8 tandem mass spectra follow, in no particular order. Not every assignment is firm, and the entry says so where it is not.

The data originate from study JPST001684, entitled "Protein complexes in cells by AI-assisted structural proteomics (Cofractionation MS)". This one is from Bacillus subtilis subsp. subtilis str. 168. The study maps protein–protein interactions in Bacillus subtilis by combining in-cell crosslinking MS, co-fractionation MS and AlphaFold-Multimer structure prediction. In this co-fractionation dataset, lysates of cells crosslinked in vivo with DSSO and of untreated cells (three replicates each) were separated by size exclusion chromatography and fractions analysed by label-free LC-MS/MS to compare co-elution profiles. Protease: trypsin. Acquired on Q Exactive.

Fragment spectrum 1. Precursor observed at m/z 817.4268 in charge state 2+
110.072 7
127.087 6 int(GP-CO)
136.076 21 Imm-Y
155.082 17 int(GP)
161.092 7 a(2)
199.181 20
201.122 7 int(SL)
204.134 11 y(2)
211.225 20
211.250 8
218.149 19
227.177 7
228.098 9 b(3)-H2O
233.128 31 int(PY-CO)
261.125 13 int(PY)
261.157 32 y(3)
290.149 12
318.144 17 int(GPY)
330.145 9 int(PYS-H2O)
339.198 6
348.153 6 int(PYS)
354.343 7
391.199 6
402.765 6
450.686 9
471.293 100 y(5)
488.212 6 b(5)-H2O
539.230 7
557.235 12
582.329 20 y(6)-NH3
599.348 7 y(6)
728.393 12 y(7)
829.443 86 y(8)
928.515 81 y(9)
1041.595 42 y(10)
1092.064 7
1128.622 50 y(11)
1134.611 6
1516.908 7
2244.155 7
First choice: STGPYSLVTQ[Deamidated]QPLGGK (prob. 95%)
Elemental formula: C72H116N18O25
From protein: DNA-directed RNA polymerase subunit beta (rpoB, P37870)
Location: 1052-1067
Species: Bacillus subtilis
Precursor neutral mass: 1632.839 Da

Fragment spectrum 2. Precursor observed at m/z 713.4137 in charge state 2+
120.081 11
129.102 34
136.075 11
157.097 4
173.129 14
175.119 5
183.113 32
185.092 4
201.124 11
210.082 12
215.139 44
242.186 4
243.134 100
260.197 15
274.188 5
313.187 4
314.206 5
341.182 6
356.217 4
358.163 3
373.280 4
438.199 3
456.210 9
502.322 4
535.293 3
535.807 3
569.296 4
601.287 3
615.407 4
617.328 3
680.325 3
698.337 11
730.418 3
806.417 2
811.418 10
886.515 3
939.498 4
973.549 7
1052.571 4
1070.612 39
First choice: no confident match
Precursor neutral mass: 1424.813 Da

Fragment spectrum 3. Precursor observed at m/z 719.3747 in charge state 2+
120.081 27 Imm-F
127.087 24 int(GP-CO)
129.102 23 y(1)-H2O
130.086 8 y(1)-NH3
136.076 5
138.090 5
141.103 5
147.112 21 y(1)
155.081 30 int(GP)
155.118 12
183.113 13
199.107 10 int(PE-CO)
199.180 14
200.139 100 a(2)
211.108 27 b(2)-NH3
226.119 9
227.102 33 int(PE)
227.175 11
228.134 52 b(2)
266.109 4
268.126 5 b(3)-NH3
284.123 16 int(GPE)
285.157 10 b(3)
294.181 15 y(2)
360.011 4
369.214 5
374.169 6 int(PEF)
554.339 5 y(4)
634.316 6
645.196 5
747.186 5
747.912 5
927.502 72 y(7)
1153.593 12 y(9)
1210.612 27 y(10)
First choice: NLGPEPEFFLFK (prob. 99%)
Elemental formula: C71H100N14O18
From protein: Glutamine synthetase (glnA, P12425)
Location: 128-139
Species: Bacillus subtilis
Precursor neutral mass: 1436.735 Da

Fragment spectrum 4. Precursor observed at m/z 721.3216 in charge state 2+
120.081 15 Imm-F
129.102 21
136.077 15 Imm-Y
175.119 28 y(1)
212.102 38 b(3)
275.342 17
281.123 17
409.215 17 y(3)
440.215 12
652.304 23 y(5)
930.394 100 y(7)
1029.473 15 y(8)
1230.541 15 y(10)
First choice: GGPNSVYDENSFR (prob. 99%)
Elemental formula: C61H88N18O23
From protein: GMP synthase [glutamine-hydrolyzing] (guaA, P29727)
Location: 57-69
Species: Bacillus subtilis
Precursor neutral mass: 1440.629 Da

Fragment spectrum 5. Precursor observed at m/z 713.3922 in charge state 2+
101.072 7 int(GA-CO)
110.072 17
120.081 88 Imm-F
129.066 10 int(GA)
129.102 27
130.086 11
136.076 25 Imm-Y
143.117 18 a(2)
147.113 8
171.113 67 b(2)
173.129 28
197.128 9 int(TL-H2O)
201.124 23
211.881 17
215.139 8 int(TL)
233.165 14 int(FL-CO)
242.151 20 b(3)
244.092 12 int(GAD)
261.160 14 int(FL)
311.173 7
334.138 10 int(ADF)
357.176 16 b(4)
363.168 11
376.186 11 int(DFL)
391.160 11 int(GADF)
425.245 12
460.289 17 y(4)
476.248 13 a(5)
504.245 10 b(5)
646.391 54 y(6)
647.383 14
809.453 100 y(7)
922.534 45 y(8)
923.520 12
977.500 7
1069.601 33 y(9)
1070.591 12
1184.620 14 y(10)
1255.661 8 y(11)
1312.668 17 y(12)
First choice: IGADFLYSVGTLR[Methyl] (prob. 85%); or other (prob. 15%)
Elemental formula: C66H104N16O19
From protein: Elongation factor G (fusA, P80868)
Location: 140-152
Species: Bacillus subtilis
Precursor neutral mass: 1424.770 Da

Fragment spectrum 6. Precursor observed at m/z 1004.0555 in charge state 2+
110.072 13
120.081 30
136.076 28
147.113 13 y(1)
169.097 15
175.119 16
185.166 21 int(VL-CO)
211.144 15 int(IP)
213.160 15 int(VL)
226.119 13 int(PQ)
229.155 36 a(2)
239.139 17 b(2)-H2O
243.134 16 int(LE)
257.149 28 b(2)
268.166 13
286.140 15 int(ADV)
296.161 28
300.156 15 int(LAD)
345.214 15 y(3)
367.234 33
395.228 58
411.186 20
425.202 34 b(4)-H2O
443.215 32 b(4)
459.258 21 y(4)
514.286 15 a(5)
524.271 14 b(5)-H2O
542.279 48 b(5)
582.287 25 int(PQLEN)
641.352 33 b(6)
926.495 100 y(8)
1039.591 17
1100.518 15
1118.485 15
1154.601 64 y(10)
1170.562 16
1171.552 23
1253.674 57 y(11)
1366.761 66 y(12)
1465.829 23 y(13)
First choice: E[Methyl]LADVVLVDIPQLENPTK (prob. 50%); or ELAD[Methyl]VVLVDIPQLENPTK (prob. 35%)
The doubt is over which residue is modified.
From protein: Malate dehydrogenase (mdh, P49814)
Location: 28-45
Species: Bacillus subtilis
Precursor neutral mass: 2006.096 Da

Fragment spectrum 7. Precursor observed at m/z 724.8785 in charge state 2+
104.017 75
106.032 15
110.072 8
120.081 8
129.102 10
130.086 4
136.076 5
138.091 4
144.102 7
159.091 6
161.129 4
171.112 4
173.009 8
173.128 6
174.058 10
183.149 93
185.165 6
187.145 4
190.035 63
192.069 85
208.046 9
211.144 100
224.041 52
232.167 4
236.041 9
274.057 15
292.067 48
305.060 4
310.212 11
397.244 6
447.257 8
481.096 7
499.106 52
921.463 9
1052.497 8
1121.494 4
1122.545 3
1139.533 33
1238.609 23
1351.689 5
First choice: no confident match
Precursor neutral mass: 1447.742 Da

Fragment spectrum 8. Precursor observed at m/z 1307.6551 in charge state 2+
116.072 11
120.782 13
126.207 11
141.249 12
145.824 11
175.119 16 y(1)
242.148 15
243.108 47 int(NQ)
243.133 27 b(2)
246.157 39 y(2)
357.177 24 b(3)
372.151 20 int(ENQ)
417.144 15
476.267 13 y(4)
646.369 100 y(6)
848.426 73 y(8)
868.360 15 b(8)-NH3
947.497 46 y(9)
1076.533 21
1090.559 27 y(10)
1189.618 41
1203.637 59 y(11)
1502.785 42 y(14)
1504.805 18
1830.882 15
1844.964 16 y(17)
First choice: IENQEGVDNIDAILE[Methyl]VSDGLMVAR (prob. 70%); or IENQEGVDNID[Methyl]AILEVSDGLMVAR (prob. 15%); or other (prob. 15%)
The doubt is over which residue is modified.
From protein: Pyruvate kinase (pyk, P80885)
Location: 221-244
Species: Bacillus subtilis
Precursor neutral mass: 2613.296 Da